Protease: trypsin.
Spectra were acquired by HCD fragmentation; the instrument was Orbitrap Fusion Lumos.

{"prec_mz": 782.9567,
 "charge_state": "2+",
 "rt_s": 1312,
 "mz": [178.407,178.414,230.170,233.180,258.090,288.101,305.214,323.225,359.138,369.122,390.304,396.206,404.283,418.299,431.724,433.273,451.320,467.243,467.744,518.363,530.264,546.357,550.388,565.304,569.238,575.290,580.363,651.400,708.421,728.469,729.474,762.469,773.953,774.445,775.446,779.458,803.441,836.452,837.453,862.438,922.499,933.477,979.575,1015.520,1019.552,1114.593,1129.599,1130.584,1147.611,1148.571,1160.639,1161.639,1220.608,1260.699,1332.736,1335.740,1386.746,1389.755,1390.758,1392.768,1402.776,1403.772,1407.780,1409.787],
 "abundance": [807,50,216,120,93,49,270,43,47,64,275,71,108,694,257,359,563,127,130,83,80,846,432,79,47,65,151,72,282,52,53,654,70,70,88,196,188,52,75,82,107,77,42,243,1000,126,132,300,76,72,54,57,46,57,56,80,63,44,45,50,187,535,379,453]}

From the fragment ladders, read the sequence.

Since the precursor at m/z 782.9567 has charge 2+, its neutral mass is 1563.899 Da.

y series, read from the C-terminus, starting from water plus a proton (19.018):
y1 451.320: +432.302 = K(+304.21)
y2 550.388: +99.068 = V
y4 762.469: +212.081 = a mass that would fit D + P
y5 922.499: +160.030 = C(+57.02)
y6 1019.552: +97.053 = P
y7 1147.611: +128.059 = Q
MH+ exceeds the last y ion by 417.30, corresponding to L/I with the terminal +304.21

Here is the b series, read from the N-terminus and starting from a proton (1.007):
b1 418.299: +417.292 = L/I with the terminal +304.21
b2 546.357: +128.058 = Q
b4 803.441: +257.084 = a mass that would fit C(+57.02) + P, or E + Q
b6 1015.520: +212.079 = a mass that would fit D + P
b7 1114.593: +99.073 = V
The last b ion falls 432.30 short of MH+ minus water, which corresponds to K(+304.21)

So far the sequence reads (+304.21)-LQPC(+57.02)<212.079>VK(+304.21), with masses in place of the unread parts. L = Leu or Ile.

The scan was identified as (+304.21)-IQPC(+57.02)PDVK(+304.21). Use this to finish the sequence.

Gap 212.079 -> PD (212.080)
Its calculated mass is 1563.894 Da, and the precursor gives 1563.899.

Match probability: 99%
Peak labels: 451.32 [y1]; 550.39 [y2]; 762.47 [y4]; 922.50 [y5]; 1019.55 [y6]; 1147.61 [y7]; 418.30 [b1]; 546.36 [b2]; 803.44 [b4]; 1015.52 [b6]; 1114.59 [b7]; 1129.60 [y7-H2O]; 1130.58 [y7-NH3]; 565.30 [y7-H2O++]; 390.30 [a1]; 518.36 [a2]; 775.45 [a4]; 773.95 [prec-H2O++]; 774.45 [prec-NH3++]; 258.09 [internal-PC(+57.02)]; 569.24 [internal-PC(+57.02)PDV]; 305.21 [whole tag]